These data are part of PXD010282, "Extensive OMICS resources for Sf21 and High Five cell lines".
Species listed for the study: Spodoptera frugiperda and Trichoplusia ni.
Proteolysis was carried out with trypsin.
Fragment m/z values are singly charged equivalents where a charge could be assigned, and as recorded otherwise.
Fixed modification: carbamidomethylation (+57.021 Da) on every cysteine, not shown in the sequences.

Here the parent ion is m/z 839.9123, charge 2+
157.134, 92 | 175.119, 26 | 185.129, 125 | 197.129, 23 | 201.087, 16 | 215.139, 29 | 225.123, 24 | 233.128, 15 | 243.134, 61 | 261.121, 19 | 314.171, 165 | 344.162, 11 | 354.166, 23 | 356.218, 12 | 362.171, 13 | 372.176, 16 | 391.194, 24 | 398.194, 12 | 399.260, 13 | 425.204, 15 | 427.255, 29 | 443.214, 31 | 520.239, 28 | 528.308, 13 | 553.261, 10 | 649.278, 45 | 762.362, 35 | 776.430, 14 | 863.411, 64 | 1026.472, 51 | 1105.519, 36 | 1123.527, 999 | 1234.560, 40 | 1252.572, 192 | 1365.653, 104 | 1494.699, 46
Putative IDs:
* ALELEPYTIEESER, high, 99%
Elemental formula: C73H115N17O28
Monoisotopic mass: 1677.8097 Da
Bonds covered: 11 of 13
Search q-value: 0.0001
Neutral mass: 1677.810 Da
Residues whose order the peaks leave open: A1-L2, S12-E13
Fragment matches:
157.134 → a_2
175.119 → y_1
185.129 → b_2
197.129 → internal TI-H2O
215.139 → internal TI
225.123 → internal LE-H2O
233.128 → internal PY-CO
243.134 → internal LE
261.121 → internal PY
314.171 → b_3
344.162 → internal PYT-H2O
354.166 → internal ELE-H2O
356.218 → internal LEL
362.171 → internal PYT
372.176 → internal ELE
391.194 → y_3
399.260 → a_4
427.255 → b_4
520.239 → y_4
553.261 → y_9-H2O++
649.278 → y_5
762.362 → y_6
863.411 → y_7
1026.472 → y_8
1105.519 → y_9-H2O
1123.527 → y_9
1234.560 → y_10-H2O
1252.572 → y_10
1365.653 → y_11
1494.699 → y_12